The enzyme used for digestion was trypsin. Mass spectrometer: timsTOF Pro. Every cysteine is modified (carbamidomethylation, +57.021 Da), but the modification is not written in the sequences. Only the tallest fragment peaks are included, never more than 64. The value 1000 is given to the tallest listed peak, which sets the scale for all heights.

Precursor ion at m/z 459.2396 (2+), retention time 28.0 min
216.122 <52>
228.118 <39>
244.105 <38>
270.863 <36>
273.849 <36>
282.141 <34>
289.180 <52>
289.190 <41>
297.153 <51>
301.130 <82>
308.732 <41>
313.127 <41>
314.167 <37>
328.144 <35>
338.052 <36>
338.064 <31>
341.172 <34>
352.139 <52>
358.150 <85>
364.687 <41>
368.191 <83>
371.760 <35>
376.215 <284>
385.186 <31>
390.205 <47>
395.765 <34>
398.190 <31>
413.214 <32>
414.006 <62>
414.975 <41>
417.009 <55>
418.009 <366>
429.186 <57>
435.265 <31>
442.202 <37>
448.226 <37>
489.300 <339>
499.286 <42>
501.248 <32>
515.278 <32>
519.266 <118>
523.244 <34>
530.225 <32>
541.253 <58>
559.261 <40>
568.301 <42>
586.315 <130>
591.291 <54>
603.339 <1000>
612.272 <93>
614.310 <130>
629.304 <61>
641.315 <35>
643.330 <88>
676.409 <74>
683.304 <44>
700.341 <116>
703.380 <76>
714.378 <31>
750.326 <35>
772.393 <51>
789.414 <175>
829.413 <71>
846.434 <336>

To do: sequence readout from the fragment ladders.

With a charge of 2+, the precursor at m/z 459.2396 amounts to 916.465 Da as a neutral molecule.

For the y series, read from the C-terminus and start from water plus a proton (19.018):
y 289.190: +270.172 = residues left unassigned
y 376.215: +87.025 = S
y 489.300: +113.085 = L/I
y 603.339: +114.039 = N
y 789.414: +186.075 = W
y 846.434: +57.020 = G
Interval from the last y ion to the full peptide (MH+): 71.04 = A

The b series goes from the N-terminus, and its starting value is a proton (1.007):
b 429.186: +428.179 = residues left unassigned
b 629.304: +200.118 = maybe L/I + S, or T + V; order not shown
b 700.341: +71.037 = A
Step from the last b ion to MH+ less water: 199.12 = maybe A + K; order not shown

Putting the steps together: AGWNLSA[gap 199.12]. This is not a full sequence. L is written for L/I.

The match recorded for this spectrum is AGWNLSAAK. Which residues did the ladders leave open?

The gap of 199.12 is AK, calculated 199.132.
Total: 916.477 Da calculated, 916.465 Da from the precursor.

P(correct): 99%
Annotated peaks:
* 244.105 = internal GW
* 289.190 = y3
* 301.130 = internal WN
* 358.150 = internal GWN
* 376.215 = y4
* 429.186 = b4
* 489.300 = y5
* 586.315 = y6-NH3
* 603.339 = y6
* 612.272 = b6-NH3
* 629.304 = b6
* 683.304 = b7-NH3
* 700.341 = b7
* 772.393 = y7-NH3
* 789.414 = y7
* 829.413 = y8-NH3
* 846.434 = y8